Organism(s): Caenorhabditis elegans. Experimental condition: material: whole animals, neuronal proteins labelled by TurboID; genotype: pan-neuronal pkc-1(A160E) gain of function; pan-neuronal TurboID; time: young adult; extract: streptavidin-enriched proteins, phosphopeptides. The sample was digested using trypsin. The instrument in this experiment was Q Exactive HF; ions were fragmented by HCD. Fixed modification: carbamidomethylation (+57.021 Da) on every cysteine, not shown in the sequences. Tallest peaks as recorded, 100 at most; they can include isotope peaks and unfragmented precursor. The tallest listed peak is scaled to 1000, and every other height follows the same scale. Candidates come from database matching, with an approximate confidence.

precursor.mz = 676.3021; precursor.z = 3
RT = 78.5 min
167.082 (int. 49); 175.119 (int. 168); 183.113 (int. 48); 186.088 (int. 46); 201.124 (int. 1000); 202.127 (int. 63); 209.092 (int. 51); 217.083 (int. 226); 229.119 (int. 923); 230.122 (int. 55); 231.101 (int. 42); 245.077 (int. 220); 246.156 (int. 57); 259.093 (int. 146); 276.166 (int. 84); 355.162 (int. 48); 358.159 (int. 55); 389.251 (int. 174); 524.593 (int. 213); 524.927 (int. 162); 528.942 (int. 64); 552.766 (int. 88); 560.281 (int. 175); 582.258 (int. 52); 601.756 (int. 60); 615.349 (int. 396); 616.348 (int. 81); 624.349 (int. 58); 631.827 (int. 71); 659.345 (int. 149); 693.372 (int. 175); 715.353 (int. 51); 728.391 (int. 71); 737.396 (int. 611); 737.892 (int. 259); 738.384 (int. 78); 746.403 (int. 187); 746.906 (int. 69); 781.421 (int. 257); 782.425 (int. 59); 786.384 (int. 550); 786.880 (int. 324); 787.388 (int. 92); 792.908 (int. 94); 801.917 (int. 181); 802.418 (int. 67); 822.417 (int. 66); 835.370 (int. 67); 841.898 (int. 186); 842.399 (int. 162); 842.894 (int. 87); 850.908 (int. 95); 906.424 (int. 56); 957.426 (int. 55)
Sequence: VEEPEQIRS[Phospho]PS[Phospho]PEITR
Confidence: almost certain
Modifications: phosphorylation on S9 and phosphorylation on S11; Molecular formula: C79H133N23O35P2; Matched intensity: 54%; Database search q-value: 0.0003; Observed mass: 2025.884 Da
Ion assignments:
| m/z | ion |
|---|---|
| 175.119 | y1+ |
| 201.124 | a2+ |
| 202.127 | a2+ isotope |
| 229.119 | b2+ |
| 230.122 | b2+ isotope |
| 259.093 | internal EE |
| 276.166 | y2+ |
| 355.162 | internal PEQ |
| 358.159 | b3+ |
| 389.251 | y3+ |
| 552.766 | y9-H3PO4++ |
| 601.756 | y9++ |
| 615.349 | y5+ |
| 616.348 | y5+ isotope |
| 624.349 | internal PEQIR |
| 781.421 | y7-H3PO4+ |
| 782.425 | y7-H3PO4+ isotope |
| 786.384 | y13-H3PO4++ |
| 786.880 | y13-H3PO4++ isotope |
| 787.388 | y13-H3PO4++ 2nd isotope |
| 835.370 | y13++ |
| 850.908 | y14-H3PO4++ |